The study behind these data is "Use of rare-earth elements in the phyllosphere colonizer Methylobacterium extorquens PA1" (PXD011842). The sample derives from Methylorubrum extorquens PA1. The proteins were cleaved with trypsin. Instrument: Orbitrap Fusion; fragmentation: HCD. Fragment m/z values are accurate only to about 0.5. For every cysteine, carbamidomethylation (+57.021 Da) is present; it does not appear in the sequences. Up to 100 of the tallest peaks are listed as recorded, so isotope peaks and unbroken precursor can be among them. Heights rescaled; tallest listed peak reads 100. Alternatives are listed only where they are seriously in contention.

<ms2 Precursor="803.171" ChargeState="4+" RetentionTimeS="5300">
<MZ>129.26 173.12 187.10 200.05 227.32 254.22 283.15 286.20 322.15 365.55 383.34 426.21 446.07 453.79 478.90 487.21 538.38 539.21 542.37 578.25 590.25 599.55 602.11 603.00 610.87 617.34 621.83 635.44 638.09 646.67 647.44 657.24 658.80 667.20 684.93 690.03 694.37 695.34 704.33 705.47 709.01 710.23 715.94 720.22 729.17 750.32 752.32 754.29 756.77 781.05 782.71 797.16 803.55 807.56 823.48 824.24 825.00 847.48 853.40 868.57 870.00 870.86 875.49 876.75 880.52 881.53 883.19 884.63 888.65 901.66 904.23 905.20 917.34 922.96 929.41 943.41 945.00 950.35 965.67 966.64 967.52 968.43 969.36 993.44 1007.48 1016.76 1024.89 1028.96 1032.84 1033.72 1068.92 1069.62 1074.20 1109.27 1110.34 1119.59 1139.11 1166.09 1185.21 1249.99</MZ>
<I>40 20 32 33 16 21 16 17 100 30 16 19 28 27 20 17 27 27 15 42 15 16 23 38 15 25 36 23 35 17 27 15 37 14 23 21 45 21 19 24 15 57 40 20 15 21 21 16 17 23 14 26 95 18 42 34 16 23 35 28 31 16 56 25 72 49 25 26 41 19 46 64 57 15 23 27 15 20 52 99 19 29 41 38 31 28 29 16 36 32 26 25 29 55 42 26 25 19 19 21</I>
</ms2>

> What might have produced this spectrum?
SGAYKAPSLPFTLGKEGAGVVDALGEGVTDFR - 99%

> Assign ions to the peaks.
b5(2+) 254.22; y2 322.15; y4 538.38; b6 578.25; b12(2+) 610.87; y6 694.37; y6 M+1 695.34; y7 823.48; b17(2+) 853.40; b9 875.49; y8 880.52; y8 M+1 881.53; b18(2+) 888.65; b19(2+) 917.34; b20(2+) 966.64; y9 993.44; b23(2+) 1109.27; b11 or y22(2+) 1119.59; b24(2+) 1166.09

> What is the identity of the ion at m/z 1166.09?
m/z: 1166.09 | Ion: b24(2+) | Description: the first 24 residues (SGAYKAPSLPFTLGKEGAGVVDAL), charge 2+